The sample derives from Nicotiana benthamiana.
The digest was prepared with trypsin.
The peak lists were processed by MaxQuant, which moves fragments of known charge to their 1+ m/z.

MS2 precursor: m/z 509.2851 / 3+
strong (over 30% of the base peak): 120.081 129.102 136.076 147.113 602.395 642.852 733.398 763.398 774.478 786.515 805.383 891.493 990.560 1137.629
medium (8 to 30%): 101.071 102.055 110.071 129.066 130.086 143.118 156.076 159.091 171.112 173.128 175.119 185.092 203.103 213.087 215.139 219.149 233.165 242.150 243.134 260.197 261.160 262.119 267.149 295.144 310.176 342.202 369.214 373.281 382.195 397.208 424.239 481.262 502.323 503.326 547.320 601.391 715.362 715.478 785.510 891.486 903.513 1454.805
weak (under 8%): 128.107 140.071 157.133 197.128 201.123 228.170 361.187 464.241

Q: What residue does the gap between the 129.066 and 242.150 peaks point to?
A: With a residue mass of 113.084, leucine or isoleucine (L/I) matches the gap of 113.084.

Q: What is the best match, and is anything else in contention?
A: AGLFFVKPNELYK
ID confidence: very strong
Also possible: nothing close

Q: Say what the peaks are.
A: [(101.071, "a2"), (102.055, "Imm-E"), (120.081, "Imm-F"), (129.066, "b2"), (129.102, "y1-H2O"), (130.086, "y1-NH3"), (136.076, "Imm-Y"), (147.113, "y1"), (242.150, "b3"), (310.176, "y2"), (642.852, "y10++"), (763.398, "y6"), (891.493, "y7"), (990.560, "y8"), (1137.629, "y9"), (1454.805, "y12")]

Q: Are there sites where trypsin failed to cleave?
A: It has none.

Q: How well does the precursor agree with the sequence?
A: With a calculated m/z of 509.2853, the error comes to -0.4 ppm.